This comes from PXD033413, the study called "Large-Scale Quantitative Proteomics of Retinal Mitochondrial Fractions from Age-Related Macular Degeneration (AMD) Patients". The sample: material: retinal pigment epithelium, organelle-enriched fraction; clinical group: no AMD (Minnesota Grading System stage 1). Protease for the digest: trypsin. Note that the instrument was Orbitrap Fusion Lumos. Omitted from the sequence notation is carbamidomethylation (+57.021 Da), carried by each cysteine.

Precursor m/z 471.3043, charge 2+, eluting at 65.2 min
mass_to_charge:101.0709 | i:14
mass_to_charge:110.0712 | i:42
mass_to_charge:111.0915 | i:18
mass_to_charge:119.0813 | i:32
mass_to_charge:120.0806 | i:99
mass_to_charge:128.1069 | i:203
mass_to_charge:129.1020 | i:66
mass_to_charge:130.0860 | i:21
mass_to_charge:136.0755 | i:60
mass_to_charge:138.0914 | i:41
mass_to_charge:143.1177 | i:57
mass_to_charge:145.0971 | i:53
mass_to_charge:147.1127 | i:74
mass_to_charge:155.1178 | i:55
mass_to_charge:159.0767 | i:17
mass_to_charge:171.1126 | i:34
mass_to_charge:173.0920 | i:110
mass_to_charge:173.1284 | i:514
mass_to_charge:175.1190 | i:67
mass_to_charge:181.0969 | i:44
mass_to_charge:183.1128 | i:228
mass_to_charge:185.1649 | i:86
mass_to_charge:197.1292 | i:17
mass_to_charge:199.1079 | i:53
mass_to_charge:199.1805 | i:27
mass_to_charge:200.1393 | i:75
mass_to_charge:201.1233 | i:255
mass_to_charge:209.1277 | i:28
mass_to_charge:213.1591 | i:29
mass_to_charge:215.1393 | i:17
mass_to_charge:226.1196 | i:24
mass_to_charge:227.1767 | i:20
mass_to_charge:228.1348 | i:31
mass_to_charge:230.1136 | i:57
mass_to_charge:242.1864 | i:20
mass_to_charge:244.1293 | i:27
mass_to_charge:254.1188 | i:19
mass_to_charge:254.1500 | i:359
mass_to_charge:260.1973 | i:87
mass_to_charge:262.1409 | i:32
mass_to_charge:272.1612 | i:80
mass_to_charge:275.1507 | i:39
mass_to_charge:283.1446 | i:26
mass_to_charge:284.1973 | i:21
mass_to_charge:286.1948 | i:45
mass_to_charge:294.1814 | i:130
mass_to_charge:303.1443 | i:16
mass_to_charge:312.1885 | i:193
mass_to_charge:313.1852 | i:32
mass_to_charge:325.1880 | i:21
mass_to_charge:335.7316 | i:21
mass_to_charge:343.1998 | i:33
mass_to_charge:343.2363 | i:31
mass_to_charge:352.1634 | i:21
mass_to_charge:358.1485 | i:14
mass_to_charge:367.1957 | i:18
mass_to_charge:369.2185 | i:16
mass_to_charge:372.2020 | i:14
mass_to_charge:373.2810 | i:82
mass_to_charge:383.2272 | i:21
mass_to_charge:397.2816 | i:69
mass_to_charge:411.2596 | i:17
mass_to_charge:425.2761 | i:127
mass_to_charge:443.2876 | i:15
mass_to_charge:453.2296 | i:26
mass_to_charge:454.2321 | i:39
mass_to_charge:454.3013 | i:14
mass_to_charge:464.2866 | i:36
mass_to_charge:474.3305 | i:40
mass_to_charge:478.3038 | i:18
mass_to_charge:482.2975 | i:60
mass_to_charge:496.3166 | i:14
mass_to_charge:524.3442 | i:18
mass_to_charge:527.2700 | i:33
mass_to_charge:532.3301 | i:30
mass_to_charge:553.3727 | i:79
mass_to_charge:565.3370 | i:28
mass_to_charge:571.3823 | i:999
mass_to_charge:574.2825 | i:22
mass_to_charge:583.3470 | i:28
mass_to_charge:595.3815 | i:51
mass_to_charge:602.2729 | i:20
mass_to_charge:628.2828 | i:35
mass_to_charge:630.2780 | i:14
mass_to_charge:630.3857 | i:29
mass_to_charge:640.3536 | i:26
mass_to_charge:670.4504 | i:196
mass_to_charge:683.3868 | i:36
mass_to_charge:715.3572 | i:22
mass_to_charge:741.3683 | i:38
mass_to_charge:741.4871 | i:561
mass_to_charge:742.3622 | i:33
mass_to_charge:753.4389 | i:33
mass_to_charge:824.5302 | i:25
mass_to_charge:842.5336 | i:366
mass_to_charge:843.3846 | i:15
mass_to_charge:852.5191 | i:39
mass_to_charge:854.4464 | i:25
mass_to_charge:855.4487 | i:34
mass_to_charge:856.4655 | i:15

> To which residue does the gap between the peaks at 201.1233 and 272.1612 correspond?
The interval measures 71.0379 and matches alanine (A), residue mass 71.0371.

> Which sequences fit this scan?
VTAVPTLLK (prob. 99%)

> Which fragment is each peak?
y5 at 571.3823, y7 at 741.4871, a2 at 173.1284, y8 at 842.5336, b3-H2O at 254.1500, b2 at 201.1233, b2-H2O at 183.1128, y6 at 670.4504, internal PTLL at 425.2761, internal TA at 173.0920, y2 at 260.1973, y3 at 373.2810, b3 at 272.1612, y5-H2O at 553.3727, y1 at 147.1127, y1-H2O at 129.1020, internal AV-CO at 143.1177, internal TA-CO at 145.0971, internal PT at 199.1079, y5++ at 286.1948, internal PT-H2O at 181.0969, y4 at 474.3305, internal AV at 171.1126, internal LL-CO at 199.1805, y8-H2O at 824.5302, y6++ at 335.7316, y1-NH3 at 130.0860, internal LL at 227.1767, y2-H2O at 242.1864, internal VP at 197.1292, internal VPTL at 411.2596, internal TL at 215.1393

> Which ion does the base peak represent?
For m/z 571.3823, the assignment is y5: the last 5 residues (PTLLK), charge 1+.

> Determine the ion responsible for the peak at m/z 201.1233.
Peak m/z 201.1233 -> b2: the first 2 residues (VT), charge 1+.

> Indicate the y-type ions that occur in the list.
y1, y2, y3, y4, y5, y6, y7 and y8.

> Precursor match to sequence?
The expected m/z is 471.3051, making the error -1.8 ppm.